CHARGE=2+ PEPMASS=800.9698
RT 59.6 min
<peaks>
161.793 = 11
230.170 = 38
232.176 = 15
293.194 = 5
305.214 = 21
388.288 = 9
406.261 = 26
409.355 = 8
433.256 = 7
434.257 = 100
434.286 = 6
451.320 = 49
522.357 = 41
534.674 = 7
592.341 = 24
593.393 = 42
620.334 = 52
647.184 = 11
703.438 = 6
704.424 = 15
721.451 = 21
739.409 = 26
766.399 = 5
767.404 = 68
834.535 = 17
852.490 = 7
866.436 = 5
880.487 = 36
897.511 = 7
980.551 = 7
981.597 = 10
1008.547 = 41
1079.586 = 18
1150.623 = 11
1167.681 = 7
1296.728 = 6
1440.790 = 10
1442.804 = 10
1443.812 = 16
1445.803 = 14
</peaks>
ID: (tmtpro)-EWFLQAAK(tmtpro)
Certainty: confident
Calculated monoisotopic mass: 1599.9270 Da | Matched intensity: 77% | Cleavages seen: 7 of 7 | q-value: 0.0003 | Protein match: Glucose-6-phosphate isomerase (GPI, P06744) | Stretches of unproven order: none
Annotation: intact tag = 305.214, a1 = 406.261, b1 = 434.257, y1 = 451.320, y2 = 522.357, a2 = 592.341, y3 = 593.393, b2 = 620.334, y4-H2O = 703.438, y4-NH3 = 704.424, y4 = 721.451, a3 = 739.409, b3 = 767.404, y5 = 834.535, a4 = 852.490, b4 = 880.487, a5 = 980.551, y6 = 981.597, b5 = 1008.547, b6 = 1079.586, b7 = 1150.623, y7 = 1167.681

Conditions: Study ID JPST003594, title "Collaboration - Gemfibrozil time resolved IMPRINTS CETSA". The sample comes from Homo sapiens. The sample: strain: PC3; fraction: 18. Cleaved with trypsin. Spectra were acquired by HCD fragmentation; the instrument was Q Exactive.